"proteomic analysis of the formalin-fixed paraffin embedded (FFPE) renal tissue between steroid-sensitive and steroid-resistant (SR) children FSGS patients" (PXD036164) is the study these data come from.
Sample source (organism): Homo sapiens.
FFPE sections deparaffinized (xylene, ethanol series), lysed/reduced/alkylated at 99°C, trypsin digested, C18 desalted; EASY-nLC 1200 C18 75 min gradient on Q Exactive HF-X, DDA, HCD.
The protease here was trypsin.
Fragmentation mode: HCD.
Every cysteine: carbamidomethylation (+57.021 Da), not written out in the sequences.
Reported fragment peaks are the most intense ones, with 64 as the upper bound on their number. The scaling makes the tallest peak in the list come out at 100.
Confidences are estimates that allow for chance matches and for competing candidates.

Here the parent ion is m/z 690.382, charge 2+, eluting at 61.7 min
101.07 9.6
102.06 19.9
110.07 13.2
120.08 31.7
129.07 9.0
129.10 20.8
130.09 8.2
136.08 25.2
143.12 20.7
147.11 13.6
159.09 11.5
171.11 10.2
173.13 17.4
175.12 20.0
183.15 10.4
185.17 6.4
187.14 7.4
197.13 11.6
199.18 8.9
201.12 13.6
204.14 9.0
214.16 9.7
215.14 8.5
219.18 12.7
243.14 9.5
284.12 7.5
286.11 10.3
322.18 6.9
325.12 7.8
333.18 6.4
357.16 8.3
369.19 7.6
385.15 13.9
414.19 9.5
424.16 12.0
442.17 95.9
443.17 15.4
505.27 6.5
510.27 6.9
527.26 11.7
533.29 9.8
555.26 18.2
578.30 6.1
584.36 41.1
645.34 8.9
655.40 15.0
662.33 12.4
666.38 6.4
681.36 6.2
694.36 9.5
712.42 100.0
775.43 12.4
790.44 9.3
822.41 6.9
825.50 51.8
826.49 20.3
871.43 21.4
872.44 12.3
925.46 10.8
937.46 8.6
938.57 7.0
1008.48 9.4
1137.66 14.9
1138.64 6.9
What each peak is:
- 175.12: y1
- 584.36: y5
- 655.40: y6
- 712.42: y7
- 825.50: y8
- 938.57: y9
- 385.15: b3
- 442.17: b4
- 555.26: b5
- 424.16: b4-H2O
- 527.26: a5
- 681.36: precursor-H2O++
- 101.07: imm(Q)
- 159.09: imm(W)
Putative IDs: {"[-17.0265]-QSWGLLGAPIQAR": 0.99}
Elemental formula: C63H98N18O17
Matched intensity: 42%
Backbone bonds with an ion: 7 of 12
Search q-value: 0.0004
Protein match: Coiled-coil domain-containing protein 22 (CCDC22, O60826)
Protein positions: 258-270
Stretches of unproven order: Q1-W3, P9-A12